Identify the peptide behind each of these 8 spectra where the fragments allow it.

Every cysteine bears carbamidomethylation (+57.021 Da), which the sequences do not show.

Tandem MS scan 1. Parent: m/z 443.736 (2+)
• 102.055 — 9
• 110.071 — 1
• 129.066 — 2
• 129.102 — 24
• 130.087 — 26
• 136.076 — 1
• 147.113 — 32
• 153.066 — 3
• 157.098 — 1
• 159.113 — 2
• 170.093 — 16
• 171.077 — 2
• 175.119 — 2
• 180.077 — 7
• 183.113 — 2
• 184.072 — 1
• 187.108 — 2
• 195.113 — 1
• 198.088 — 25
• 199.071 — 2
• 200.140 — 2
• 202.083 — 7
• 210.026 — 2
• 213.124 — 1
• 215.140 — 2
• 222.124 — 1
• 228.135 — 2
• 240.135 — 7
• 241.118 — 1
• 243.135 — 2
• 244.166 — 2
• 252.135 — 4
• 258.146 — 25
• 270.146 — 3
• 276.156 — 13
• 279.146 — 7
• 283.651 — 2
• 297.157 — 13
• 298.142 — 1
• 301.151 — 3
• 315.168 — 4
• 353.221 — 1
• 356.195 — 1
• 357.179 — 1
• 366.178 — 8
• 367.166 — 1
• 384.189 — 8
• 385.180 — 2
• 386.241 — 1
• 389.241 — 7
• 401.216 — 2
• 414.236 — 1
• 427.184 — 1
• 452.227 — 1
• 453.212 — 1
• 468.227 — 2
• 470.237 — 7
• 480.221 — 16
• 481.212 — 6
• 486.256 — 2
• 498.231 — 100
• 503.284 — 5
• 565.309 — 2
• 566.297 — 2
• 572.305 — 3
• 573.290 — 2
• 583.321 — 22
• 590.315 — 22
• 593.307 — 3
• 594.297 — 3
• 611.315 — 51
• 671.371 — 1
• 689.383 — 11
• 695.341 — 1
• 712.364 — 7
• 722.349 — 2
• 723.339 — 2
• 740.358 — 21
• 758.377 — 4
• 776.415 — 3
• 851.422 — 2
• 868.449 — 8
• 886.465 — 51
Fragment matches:
* 498.231 = b5
* 886.465 = precursor
* 611.315 = b6
* 147.113 = y1
* 130.087 = y1-NH3
* 258.146 = y2-H2O
* 198.088 = b2
* 129.102 = y1-H2O
* 583.321 = a6
* 590.315 = y5
* 740.358 = b7
* 480.221 = b5-H2O
* 170.093 = a2
* 297.157 = b3
* 276.156 = y2
* 689.383 = y6
* 102.055 = imm. E
* 384.189 = b4
* 366.178 = b4-H2O
* 279.146 = b3-H2O
* 389.241 = y3
* 712.364 = a7
* 470.237 = a5
* 202.083 = internal SN
* 180.077 = b2-H2O
* 503.284 = y4
* 315.168 = internal SNL
* 593.307 = b6-H2O
* 572.305 = y5-H2O
* 301.151 = internal VSN
* 243.135 = internal LE
* 159.113 = internal VS-CO
* 573.290 = y5-NH3
* 215.140 = internal LE-CO
* 723.339 = b7-NH3
* 228.135 = internal NL
* 486.256 = y4-NH3
* 722.349 = b7-H2O
* 187.108 = internal VS
* 200.140 = internal NL-CO
* 357.179 = internal NLE
* 414.236 = internal VSNL
* 367.166 = b4-NH3
* 184.072 = internal SN-H2O
* 356.195 = a4
* 671.371 = y6-H2O
Possible identities:
* QS(-h2o)VSNLEK (0.85)
* other (0.15)
Protein's organism: Mus musculus; Residues whose order the peaks leave open: Q1-S2

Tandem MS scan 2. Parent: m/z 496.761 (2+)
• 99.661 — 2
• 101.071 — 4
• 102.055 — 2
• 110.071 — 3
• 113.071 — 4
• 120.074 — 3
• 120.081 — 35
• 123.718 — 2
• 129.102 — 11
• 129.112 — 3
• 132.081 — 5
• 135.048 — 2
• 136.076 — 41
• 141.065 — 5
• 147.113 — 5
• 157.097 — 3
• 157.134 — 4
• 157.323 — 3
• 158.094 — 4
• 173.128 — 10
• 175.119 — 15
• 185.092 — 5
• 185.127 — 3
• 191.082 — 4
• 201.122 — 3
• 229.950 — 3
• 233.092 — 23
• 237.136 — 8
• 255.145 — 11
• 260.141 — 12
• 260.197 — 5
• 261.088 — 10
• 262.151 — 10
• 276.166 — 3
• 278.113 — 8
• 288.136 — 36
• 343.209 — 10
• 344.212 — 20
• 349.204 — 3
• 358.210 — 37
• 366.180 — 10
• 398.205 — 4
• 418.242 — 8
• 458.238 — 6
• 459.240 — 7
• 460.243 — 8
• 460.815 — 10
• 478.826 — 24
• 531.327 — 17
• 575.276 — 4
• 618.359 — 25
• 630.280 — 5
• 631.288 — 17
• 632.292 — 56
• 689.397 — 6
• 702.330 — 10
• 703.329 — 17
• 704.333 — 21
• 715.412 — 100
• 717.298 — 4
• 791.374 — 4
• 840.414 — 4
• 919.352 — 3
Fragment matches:
* 715.412 = y6
* 136.076 = imm. Y
* 358.210 = y6 2+
* 618.359 = y5
* 531.327 = y4
* 175.119 = y1
* 261.088 = b2-NH3
* 262.151 = y2
* 278.113 = b2
* 418.242 = y3
* 158.094 = y1-NH3
* 349.204 = y6-H2O 2+
Possible identities:
* YNPSLK(fo)SR (0.90)
Residues whose order the peaks leave open: Y1-N2

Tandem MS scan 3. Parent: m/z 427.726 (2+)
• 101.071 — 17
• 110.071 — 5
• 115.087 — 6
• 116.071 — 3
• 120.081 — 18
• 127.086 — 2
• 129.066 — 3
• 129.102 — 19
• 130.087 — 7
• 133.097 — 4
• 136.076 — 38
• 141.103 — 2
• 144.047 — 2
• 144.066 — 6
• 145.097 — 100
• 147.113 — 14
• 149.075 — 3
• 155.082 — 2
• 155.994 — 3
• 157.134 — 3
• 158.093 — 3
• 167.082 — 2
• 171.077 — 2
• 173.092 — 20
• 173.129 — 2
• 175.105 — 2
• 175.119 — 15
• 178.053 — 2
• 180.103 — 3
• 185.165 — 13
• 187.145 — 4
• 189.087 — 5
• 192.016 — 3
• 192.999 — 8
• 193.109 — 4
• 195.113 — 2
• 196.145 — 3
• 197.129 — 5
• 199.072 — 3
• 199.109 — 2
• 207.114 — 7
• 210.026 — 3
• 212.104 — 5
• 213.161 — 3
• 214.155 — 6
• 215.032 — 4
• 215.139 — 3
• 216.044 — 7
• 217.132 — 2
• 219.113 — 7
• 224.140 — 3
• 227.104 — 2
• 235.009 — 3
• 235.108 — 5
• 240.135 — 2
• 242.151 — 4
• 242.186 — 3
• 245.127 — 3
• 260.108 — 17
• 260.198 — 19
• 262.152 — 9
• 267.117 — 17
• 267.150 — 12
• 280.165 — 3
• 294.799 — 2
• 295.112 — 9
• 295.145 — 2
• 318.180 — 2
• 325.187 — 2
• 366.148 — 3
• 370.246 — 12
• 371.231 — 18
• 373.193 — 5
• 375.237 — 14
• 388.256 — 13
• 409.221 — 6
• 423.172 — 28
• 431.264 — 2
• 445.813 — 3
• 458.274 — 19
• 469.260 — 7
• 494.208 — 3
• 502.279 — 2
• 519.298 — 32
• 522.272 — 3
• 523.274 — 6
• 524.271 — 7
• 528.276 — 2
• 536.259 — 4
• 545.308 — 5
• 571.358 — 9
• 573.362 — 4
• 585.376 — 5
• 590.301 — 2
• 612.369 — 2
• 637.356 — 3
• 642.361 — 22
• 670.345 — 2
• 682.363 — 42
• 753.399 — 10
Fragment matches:
* 145.097 = a2
* 682.363 = y5
* 136.076 = imm. Y
* 519.298 = y4
* 423.172 = internal YMQ
* 173.092 = b2
* 260.198 = y2
* 129.102 = y1-H2O
* 371.231 = y3-NH3
* 101.071 = imm. Q
* 147.113 = y1
* 388.256 = y3
* 370.246 = y3-H2O
* 753.399 = y6
* 130.087 = y1-NH3
* 373.193 = internal MQL
* 536.259 = internal YMQL
* 366.148 = internal AYM
* 494.208 = internal AYMQ
* 242.186 = y2-H2O
* 155.082 = b2-H2O
Possible identities:
* TAYMQLK (0.99)
Cleavage: one end was not made by the enzyme; Residues whose order the peaks leave open: none

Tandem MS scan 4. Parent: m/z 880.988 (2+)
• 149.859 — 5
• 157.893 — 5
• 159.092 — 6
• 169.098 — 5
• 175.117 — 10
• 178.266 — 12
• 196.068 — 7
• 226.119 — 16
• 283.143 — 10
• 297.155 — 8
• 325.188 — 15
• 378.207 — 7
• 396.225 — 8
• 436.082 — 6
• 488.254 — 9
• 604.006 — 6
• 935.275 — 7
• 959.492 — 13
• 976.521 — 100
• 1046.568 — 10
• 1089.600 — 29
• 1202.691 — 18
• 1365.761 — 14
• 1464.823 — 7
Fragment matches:
* 976.521 = y9
* 1089.600 = y10
* 1202.691 = y11
* 226.119 = internal PQ
* 325.188 = internal PQV
* 1365.761 = y12
* 959.492 = y9-NH3
* 175.117 = y1
* 488.254 = internal PQVY
* 396.225 = b4
* 297.155 = b3
* 1464.823 = y13
* 378.207 = b4-H2O
* 169.098 = b2
Possible identities:
* APQVYILPPPAEQLS(-h2o)R (0.20)
* APQVYILPPPAE(-h2o)QLSR (0.15)
* other (0.65)
Positional isomers that this scan does not fully resolve.

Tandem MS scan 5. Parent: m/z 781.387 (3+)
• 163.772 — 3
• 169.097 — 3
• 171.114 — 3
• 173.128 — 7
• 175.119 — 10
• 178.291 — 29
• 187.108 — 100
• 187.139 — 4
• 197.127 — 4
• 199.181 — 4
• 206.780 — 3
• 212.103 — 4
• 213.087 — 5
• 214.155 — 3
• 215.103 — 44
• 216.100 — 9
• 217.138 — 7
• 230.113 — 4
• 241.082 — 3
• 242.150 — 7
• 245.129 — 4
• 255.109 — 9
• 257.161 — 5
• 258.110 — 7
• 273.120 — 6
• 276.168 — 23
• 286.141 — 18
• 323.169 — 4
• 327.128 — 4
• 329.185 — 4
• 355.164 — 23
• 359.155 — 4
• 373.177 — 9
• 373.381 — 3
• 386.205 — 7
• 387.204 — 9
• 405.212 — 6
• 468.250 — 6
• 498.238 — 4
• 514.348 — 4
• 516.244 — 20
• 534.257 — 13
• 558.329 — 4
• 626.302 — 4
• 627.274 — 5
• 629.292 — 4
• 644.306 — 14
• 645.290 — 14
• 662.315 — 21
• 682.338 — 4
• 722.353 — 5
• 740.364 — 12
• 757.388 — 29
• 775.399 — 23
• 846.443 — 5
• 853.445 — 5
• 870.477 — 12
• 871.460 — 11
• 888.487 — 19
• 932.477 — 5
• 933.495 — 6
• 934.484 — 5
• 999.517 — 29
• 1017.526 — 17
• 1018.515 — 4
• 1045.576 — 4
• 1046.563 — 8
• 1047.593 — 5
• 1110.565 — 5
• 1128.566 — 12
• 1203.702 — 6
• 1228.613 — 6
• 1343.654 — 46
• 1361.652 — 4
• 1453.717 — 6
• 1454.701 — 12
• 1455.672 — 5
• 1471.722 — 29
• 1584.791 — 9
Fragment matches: nothing assigned
Possible identities: no confident match

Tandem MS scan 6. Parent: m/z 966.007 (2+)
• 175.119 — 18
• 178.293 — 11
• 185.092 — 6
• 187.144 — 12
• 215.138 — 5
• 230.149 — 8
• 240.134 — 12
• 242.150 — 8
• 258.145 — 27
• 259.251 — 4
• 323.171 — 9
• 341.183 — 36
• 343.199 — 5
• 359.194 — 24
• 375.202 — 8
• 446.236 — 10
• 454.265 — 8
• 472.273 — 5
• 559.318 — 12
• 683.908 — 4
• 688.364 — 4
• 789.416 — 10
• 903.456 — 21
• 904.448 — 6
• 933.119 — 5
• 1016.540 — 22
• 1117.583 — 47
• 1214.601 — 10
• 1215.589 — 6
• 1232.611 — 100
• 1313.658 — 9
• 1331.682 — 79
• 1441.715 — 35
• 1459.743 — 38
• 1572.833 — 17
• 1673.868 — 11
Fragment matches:
* 1232.611 = y11
* 1331.682 = y12
* 1117.583 = y10
* 1459.743 = y13
* 341.183 = b3-H2O
* 1441.715 = y13-H2O
* 258.145 = b2
* 359.194 = b3
* 1016.540 = y9
* 903.456 = y8
* 175.119 = y1
* 1572.833 = y14
* 187.144 = internal TL-CO
* 240.134 = b2-H2O
* 559.318 = y5
* 1673.868 = y15
* 1214.601 = y11-H2O
* 446.236 = y4
* 789.416 = y7
* 1313.658 = y12-H2O
* 242.150 = internal LQ
* 230.149 = a2
* 454.265 = b4-H2O
* 375.202 = y3
* 1215.589 = y11-NH3
* 215.138 = internal TL
* 343.199 = internal TLQ
* 472.273 = b4
* 688.364 = y6
Possible identities:
* K(fo)TTLQVDTLNTELAAER (0.85)
* other (0.15)
Protein's organism: Mus musculus; Residues whose order the peaks leave open: K1-T2, A15-E16

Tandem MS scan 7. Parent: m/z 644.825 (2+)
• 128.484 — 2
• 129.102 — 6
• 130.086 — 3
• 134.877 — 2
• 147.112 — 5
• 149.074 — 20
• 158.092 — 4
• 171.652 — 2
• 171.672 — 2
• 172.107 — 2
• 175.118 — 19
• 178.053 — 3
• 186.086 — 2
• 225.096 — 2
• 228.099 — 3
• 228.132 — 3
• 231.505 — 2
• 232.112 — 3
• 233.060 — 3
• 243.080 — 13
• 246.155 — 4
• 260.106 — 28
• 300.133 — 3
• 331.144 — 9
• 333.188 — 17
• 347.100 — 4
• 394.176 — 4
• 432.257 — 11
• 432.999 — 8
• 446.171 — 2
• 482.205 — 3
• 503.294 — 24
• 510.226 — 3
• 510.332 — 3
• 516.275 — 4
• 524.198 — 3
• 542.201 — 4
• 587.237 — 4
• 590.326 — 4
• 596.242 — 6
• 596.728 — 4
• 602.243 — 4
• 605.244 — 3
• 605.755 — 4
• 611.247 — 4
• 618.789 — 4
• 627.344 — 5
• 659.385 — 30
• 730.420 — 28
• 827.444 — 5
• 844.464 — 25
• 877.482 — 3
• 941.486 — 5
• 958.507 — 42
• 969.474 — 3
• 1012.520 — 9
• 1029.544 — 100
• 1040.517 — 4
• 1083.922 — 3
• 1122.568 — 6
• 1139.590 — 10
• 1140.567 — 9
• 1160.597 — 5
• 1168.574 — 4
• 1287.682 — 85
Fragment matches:
* 1029.544 = y10
* 958.507 = y9
* 659.385 = y6
* 730.420 = y7
* 260.106 = b2
* 844.464 = y8
* 503.294 = y5
* 175.118 = y1
* 333.188 = y3
* 243.080 = b2-NH3
* 432.257 = y4
* 1139.590 = y11-H2O
* 1012.520 = y10-NH3
* 1140.567 = y11-NH3
* 331.144 = b3
* 827.444 = y8-NH3
* 941.486 = y9-NH3
* 542.201 = b5-NH3
* 246.155 = y2
* 158.092 = y1-NH3
* 228.132 = internal AK(fo)
* 232.112 = a2
* 186.086 = internal AN
Possible identities:
* MQANNAK(fo)AVSAR (0.90)
Protein's organism: Mus musculus; Residues whose order the peaks leave open: M1-Q2

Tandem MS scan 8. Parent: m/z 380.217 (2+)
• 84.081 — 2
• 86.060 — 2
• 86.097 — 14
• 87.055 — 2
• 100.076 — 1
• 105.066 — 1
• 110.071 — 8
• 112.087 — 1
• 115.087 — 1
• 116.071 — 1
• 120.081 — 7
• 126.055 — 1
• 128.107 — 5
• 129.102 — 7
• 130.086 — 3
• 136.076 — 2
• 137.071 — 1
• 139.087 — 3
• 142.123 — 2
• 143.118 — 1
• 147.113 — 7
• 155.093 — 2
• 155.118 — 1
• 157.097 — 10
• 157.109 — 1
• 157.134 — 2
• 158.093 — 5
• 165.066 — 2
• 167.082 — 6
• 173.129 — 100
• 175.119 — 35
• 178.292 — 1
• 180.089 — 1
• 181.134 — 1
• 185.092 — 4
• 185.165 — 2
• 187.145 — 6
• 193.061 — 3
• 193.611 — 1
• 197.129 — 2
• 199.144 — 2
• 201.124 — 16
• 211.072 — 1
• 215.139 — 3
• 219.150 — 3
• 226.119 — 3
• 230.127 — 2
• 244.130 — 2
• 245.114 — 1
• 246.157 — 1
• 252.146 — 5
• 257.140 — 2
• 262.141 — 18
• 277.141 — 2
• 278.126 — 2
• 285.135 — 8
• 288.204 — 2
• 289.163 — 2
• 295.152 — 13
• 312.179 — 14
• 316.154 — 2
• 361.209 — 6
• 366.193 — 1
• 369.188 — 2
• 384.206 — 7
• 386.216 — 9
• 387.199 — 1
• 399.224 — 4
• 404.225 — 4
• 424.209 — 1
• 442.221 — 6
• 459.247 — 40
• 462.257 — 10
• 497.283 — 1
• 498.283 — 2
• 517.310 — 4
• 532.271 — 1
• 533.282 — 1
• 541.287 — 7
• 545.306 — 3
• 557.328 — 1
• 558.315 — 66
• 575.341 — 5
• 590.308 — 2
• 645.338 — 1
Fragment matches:
* 558.315 = y5-NH3
* 262.141 = y2
* 86.097 = imm. L/I
* 157.097 = a2
* 462.257 = y4
* 147.113 = y1
* 129.102 = y1-H2O
* 361.209 = y3
* 167.082 = b2-H2O
* 575.341 = y5
* 399.224 = b4
* 185.092 = b2
* 130.086 = y1-NH3
* 244.130 = y2-H2O
* 84.081 = imm. K-NH3
* 316.154 = internal TVD
* 557.328 = y5-H2O
* 245.114 = y2-NH3
Possible identities:
* TT(-h2o)LTVDK (0.45)
* T(-h2o)TLTVDK (0.45)
Positional isomers that this scan does not fully resolve.

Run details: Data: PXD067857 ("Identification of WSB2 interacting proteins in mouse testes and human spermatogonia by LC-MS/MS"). The study covers Homo sapiens and Mus musculus. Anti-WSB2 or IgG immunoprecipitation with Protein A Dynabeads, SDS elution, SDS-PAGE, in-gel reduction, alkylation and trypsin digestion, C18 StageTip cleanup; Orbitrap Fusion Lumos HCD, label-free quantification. Conditions of this sample: material: testis lysate; treatment: control IgG pull-down. The protease here was trypsin. The mass spectrometer used for acquisition was Orbitrap Fusion Lumos. These are deconvoluted peaks, so an ion of higher charge, the precursor included, can appear at its 1+ m/z.